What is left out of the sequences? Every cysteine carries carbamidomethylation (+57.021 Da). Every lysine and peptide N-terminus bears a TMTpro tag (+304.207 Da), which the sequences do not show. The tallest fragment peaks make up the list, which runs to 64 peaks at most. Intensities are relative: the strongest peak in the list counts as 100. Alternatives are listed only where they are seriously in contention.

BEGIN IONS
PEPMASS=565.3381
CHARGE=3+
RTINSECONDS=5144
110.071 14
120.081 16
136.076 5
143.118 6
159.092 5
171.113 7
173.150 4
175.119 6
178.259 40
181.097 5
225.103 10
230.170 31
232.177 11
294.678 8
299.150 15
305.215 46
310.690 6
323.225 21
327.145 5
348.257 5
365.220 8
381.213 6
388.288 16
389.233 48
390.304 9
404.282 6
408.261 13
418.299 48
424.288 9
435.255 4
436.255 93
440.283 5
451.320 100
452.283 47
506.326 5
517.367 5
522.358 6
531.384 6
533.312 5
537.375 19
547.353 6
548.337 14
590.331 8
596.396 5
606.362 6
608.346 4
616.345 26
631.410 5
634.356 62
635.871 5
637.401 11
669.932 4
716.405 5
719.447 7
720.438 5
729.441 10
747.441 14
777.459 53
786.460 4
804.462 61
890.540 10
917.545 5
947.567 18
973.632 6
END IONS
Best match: MPTLGLGT[-18.0106]WK
Chance of being right: 0.90
Modified residues: dehydration on T8 | Molecular formula: C67[13C]14H130N14[15N]4O18S | Theoretical neutral mass: 1692.9882 Da | Mass error: +2.5 ppm | Share of listed intensity explained: 57% | Source protein: Aldo-keto reductase family 1 member B1 (Akr1b1, P45376) | Organism: Mus musculus | Order not fixed by the main ion series: none
Peak identities:
143.118	internal LG-CO
159.092	imm(W)
171.113	internal LG
305.215	cleaved tag
310.690	y2-NH3(2+)
327.145	internal GT[-18.0106]W
389.233	y4(2+)
408.261	a1
436.255	b1
451.320	y1
533.312	b2
606.362	a3
616.345	b3-H2O
634.356	b3
637.401	y2
719.447	a4
720.438	y3
747.441	b4
777.459	y4
804.462	b5
890.540	y5
917.545	b6
947.567	y6

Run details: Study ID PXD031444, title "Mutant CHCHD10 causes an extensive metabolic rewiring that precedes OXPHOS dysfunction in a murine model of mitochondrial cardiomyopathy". The sample material stems from Mus musculus. Conditions of this sample: material: heart. The digest was prepared with trypsin. Acquisition: HCD on Orbitrap Fusion Lumos.